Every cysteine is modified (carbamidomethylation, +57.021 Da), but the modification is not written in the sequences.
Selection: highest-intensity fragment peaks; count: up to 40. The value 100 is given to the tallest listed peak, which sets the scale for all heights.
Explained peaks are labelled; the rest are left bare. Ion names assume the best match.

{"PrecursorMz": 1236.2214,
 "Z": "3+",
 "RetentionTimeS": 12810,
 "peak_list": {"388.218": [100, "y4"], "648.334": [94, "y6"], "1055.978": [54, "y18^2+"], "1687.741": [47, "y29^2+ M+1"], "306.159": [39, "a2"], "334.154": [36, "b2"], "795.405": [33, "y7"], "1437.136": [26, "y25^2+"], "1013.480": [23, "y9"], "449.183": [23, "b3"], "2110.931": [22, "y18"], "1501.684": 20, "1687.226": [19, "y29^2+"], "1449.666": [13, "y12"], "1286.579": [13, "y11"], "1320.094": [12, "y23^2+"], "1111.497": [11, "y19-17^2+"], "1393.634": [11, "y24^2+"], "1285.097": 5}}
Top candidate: FWDEQQSFAVTEQPGKDTYYCLSMFPYPSGK, fairly confident, 90%
Modifications: only the fixed ones | Theoretical neutral mass: 3705.6432 Da | Mass error: -0.2 ppm | Cleavages seen: 12 of 30 | Source protein: Leucine--tRNA ligase (leuS, Q88DN1) | Observed mass: 3705.642 Da | Stretches of unproven order: F1-W2, E4-Q6, A9-Q13, P14-Y19, C21-L22, S23-M24, P26-Y27, P28-K31

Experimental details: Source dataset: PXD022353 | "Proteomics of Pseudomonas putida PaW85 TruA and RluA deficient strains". This one is from Pseudomonas putida KT2440. The sample: strain: PaW85 (KT2440 isogenic); material: whole cells; genotype: rluA deletion; medium: M9 glucose + casamino acids; time: mid-log phase. The protease here was trypsin. Which instrument? LTQ Orbitrap XL.